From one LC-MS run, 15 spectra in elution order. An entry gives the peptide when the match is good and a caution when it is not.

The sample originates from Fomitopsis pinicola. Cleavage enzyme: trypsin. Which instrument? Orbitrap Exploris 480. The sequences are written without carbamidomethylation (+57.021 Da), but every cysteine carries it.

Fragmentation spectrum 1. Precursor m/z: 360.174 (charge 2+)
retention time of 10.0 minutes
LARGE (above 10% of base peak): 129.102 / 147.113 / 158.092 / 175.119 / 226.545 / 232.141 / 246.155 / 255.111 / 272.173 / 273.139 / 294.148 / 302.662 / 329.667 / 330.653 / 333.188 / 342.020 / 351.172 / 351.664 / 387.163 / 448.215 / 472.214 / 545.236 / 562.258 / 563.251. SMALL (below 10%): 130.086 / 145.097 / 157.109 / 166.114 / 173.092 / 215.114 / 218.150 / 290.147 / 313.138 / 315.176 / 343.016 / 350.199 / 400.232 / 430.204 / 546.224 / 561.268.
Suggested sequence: none found

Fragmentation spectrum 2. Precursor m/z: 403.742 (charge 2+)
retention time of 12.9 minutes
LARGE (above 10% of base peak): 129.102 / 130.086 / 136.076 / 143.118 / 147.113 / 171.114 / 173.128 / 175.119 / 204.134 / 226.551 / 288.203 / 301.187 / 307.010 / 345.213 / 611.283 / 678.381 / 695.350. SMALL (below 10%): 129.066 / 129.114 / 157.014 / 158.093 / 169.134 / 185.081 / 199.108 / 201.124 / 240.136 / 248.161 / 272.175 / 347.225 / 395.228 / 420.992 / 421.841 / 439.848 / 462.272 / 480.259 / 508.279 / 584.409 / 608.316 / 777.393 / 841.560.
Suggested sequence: KGLYPTK
Probability: 90%
Matched intensity: 37%
Bonds covered: 5 of 6
Protein match: Probable quinone oxidoreductase (FOMPIDRAFT_160603, S8EJ95)
Explained peaks:
  129.10 y1-H2O
  130.09 y1-NH3
  136.08 imm Y
  147.11 y1
  248.16 y2
  345.21 y3
  395.23 prec-NH3^2
  462.27 b4
  508.28 y4
  678.38 y6

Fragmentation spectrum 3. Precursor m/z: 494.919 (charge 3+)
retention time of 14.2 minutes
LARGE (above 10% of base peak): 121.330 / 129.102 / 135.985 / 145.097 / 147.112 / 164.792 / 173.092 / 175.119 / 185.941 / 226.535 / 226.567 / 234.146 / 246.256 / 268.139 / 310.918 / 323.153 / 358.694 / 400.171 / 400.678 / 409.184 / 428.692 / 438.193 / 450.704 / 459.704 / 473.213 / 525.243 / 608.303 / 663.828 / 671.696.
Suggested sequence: (pyro)-QRQELEEQQRR
Probability: 65%
Explained peaks:
  175.12 y1
  268.14 b2
  358.69 y5^2
  525.24 b4
  608.30 y9^2

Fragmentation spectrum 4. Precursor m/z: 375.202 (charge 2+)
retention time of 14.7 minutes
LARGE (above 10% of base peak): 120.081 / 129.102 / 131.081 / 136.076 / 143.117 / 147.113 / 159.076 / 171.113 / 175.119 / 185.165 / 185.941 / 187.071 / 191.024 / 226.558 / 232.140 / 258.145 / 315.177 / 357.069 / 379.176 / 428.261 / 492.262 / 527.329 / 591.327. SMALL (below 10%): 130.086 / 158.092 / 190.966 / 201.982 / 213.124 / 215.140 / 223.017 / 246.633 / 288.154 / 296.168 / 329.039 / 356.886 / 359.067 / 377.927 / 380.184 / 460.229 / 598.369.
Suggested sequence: SAVLM(ox)GR
Probability: 80%
Explained peaks:
  131.08 a2
  143.12 int(AV-CO)
  158.09 y1-NH3
  159.08 b2
  171.11 int(AV)
  175.12 y1
  232.14 y2
  246.63 y4^2
  258.15 b3
  296.17 y5^2
  315.18 y3-CH4SO
  379.18 y3
  428.26 y4-CH4SO
  492.26 y4
  527.33 y5-CH4SO
  591.33 y5
  598.37 y6-CH4SO

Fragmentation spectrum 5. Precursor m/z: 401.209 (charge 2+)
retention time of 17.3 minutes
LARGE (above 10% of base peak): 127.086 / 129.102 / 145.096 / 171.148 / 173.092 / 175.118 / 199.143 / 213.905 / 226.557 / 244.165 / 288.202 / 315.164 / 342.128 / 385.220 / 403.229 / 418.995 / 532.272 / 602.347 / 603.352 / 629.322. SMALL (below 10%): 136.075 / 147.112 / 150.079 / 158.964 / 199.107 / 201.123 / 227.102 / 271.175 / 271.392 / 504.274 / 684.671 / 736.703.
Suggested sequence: ATPEDLR
Probability: 90%
Matched intensity: 54%
Bonds covered: 5 of 6
Explained peaks:
  145.10 a2
  173.09 b2
  175.12 y1
  199.11 int(TP)
  227.10 int(PE)
  271.18 y2-NH3
  288.20 y2
  315.16 y5^2
  342.13 int(PED)
  385.22 y3-H2O
  403.23 y3
  532.27 y4
  629.32 y5

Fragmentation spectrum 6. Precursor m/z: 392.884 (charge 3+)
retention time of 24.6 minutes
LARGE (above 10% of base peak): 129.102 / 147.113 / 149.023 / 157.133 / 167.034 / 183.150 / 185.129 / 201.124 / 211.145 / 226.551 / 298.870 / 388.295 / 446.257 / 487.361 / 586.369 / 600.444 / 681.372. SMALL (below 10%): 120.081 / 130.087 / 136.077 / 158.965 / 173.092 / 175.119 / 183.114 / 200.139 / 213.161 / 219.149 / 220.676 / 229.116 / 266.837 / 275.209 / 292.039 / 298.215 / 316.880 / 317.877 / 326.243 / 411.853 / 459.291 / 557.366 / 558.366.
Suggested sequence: no peptide assigned

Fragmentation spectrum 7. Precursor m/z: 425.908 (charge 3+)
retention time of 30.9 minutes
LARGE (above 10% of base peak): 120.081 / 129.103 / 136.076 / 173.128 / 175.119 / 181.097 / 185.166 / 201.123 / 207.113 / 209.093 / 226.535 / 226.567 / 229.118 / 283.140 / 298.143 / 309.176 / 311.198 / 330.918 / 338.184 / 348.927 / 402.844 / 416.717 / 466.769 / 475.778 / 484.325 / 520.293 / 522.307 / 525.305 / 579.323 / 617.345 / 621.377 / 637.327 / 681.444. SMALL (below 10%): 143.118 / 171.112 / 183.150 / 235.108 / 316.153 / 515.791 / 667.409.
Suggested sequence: EPVESIHPIVR
Probability: 75%
Explained peaks:
  175.12 y1
  209.09 b2-H2O
  298.14 int(VES-H2O)
  311.20 y5^2
  316.15 int(VES)
  338.18 int(SIH)
  466.77 y8-H2O^2
  475.78 y8^2
  484.33 y4
  525.31 y9^2
  621.38 y5
  637.33 b6-H2O

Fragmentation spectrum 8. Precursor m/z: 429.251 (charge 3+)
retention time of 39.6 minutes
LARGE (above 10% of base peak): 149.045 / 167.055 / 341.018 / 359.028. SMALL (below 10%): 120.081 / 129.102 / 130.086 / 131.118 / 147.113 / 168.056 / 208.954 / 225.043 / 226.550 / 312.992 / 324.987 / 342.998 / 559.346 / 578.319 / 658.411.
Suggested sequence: LQEEKVLEGLK
Probability: 85%
Matched intensity: 7%
Bonds covered: 3 of 10
Protein match: amidase (FOMPIDRAFT_1135903, S8F3P8)
Explained peaks:
  129.10 y1-H2O
  130.09 y1-NH3
  147.11 y1
  559.35 y5
  578.32 y10-NH3^2
  658.41 y6

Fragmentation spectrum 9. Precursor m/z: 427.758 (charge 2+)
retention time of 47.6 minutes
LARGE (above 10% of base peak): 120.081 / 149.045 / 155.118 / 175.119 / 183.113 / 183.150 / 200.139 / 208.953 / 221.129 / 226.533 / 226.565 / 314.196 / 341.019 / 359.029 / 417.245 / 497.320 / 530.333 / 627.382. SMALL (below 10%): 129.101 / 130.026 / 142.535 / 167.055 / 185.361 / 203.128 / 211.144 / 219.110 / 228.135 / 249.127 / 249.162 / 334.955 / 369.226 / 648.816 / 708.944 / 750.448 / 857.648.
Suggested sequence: NLPILER
Probability: 55%
Explained peaks:
  175.12 y1
  200.14 a2
  228.14 b2
  314.20 y5^2
  417.25 y3
  530.33 y4
  627.38 y5

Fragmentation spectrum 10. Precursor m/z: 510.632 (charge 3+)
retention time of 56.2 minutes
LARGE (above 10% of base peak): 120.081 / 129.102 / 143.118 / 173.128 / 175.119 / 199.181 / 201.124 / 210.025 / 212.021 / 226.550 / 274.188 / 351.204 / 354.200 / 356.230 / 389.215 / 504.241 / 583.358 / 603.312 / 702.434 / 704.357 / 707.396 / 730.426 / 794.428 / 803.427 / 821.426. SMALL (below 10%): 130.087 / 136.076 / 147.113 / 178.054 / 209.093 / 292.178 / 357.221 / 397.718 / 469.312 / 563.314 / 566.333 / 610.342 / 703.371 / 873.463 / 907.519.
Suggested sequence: EPGLIIISPQGHIR
Probability: 90%
Matched intensity: 10%
Bonds covered: 5 of 13
Protein match: Nucleoporin Nup133/Nup155-like C-terminal domain-containing protein (FOMPIDRAFT_1061291, S8E019)
Explained peaks:
  175.12 y1
  209.09 b2-H2O
  354.20 y6^2
  397.72 y7^2
  610.34 y5
  707.40 y6
  794.43 y7
  907.52 y8
Another precursor seems to contribute: KGVAINFVTVDDVR (3+), giving y2 274.19, b4 356.23, y3 389.22, b5 469.31, y4 504.24, b6 583.36, y5 603.31, y6 704.36, b7 730.43, y7 803.43

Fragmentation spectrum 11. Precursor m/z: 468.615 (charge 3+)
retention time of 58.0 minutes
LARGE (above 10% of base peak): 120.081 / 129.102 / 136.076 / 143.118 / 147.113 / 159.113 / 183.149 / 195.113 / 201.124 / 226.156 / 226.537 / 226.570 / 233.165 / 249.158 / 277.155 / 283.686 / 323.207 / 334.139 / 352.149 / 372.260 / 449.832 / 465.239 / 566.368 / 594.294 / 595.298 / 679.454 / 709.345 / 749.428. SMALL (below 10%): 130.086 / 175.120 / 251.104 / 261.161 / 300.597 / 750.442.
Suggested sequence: FITSYLLPPPKK
Probability: 90%
Matched intensity: 59%
Bonds covered: 5 of 11
Explained peaks:
  120.08 imm F
  129.10 y1-H2O
  130.09 y1-NH3
  136.08 imm Y
  147.11 y1
  195.11 int(PP)
  226.16 int(PK)
  233.17 a2
  249.16 int(YL-CO)
  251.10 int(SY)
  261.16 b2
  277.16 int(YL)
  283.69 y5^2
  323.21 int(PPK)
  334.14 int(TSY-H2O)
  352.15 int(TSY)
  372.26 y3
  566.37 y5
  594.29 b5-H2O
  679.45 y6

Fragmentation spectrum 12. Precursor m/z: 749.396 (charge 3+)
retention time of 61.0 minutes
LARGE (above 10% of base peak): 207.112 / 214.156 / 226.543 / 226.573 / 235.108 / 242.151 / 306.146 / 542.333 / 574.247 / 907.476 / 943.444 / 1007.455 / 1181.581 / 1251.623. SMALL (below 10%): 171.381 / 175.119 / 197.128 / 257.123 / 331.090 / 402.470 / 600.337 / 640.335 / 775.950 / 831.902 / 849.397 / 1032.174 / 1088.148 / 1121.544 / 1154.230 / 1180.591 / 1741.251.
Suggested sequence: QLIDAVGGAAVACIGNGHPAVQK
Probability: 60%
Explained peaks:
  214.16 a2
  242.15 b2
  257.12 int(GGAA)
  542.33 y5
  907.48 y9
  1180.59 y11
  1251.62 y12

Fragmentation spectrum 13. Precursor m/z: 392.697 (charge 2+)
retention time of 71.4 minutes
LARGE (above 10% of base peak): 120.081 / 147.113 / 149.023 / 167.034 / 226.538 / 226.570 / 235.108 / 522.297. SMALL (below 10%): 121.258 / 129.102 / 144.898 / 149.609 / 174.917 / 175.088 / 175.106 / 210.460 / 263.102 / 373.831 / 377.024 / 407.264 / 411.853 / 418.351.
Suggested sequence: unassigned

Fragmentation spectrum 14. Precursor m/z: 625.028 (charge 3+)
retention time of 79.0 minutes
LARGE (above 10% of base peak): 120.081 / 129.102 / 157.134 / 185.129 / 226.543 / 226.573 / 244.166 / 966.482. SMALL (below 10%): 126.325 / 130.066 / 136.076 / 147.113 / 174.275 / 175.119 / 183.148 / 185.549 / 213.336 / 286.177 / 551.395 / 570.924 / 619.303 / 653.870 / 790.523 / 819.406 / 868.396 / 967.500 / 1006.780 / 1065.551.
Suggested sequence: unidentified

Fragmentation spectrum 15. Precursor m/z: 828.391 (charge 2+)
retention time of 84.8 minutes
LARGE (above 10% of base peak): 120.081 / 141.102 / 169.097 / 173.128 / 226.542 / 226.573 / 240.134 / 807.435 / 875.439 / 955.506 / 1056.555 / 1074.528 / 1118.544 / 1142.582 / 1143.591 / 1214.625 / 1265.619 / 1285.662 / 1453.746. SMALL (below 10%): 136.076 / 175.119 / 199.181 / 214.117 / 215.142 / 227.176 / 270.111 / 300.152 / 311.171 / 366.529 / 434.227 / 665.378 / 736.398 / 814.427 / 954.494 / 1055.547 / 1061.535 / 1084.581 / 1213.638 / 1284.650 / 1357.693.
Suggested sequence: MSTAFGWTVEELER
Probability: 90%
Matched intensity: 13%
Bonds covered: 5 of 13
Explained peaks:
  120.08 imm F
  175.12 y1
  875.44 y7
  1061.54 y8
  1118.54 y9
  1265.62 y10
Another precursor seems to contribute: SIPAAASTFAAFELTR (2+), giving y6 736.40, y7 807.44, y9 1055.55, y10 1142.58